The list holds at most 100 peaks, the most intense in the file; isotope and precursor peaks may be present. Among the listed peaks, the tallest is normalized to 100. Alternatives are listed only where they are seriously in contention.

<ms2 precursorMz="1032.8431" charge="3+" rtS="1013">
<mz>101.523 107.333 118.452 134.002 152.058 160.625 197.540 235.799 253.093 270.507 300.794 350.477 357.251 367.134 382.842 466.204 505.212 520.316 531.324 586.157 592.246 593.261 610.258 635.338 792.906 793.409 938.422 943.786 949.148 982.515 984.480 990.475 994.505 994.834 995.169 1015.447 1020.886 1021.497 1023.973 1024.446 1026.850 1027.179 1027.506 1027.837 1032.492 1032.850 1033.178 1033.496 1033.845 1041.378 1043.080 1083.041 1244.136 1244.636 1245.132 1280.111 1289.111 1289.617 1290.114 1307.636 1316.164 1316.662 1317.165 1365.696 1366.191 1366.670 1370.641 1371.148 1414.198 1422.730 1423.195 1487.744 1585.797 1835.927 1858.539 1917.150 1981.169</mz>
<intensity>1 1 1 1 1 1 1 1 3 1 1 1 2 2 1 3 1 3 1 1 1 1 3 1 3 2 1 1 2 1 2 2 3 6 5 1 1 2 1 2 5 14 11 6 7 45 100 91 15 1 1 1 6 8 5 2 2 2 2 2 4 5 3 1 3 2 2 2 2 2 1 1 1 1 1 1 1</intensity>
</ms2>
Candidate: DHNVGSPPKSPTHASPQHTQTEKDYPLK
Est. probability: 90%
Chemical formula: C134H206N40O45 | Theoretical neutral mass: 3095.5061 Da | Backbone bonds with an ion: 11 of 27 | Precursor neutral mass: 3095.507 Da | Order not fixed by the main ion series: G5-S6, P7-K9, S10-S15, Q17-K23, P26-K28
What each peak is: b2 253.093, y3 357.251, b3 367.134, b4 466.204, b5-H2O 505.212, y4 520.316, b6-H2O 592.246, b6 610.258, y5 635.338, y13++ 792.906, y13++ iso1 793.409, y27+++ 994.505, y27+++ iso1 994.834, y27+++ iso2 995.169, precursor-H2O+++ 1026.850, precursor-NH3+++ 1027.179, precursor-NH3+++ iso1 1027.506, precursor-NH3+++ iso2 1027.837, precursor+++ 1032.850, precursor+++ iso1 1033.178, y19++ 1083.041, y22++ 1244.136, y22++ iso1 1244.636, y22++ iso2 1245.132, b24-H2O++ 1280.111, b24++ 1289.111, b24++ iso1 1289.617, b24++ iso2 1290.114, y24-NH3++ 1307.636, y24++ 1316.164, y24++ iso1 1316.662, y24++ iso2 1317.165, y25++ 1365.696, y25++ iso1 1366.191, b25++ 1370.641, b25++ iso1 1371.148, y26-NH3++ 1414.198, y26++ 1422.730, y12 1487.744

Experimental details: Experimental condition: run type: standard. Ions fragmented via HCD. Material: synthetic peptides.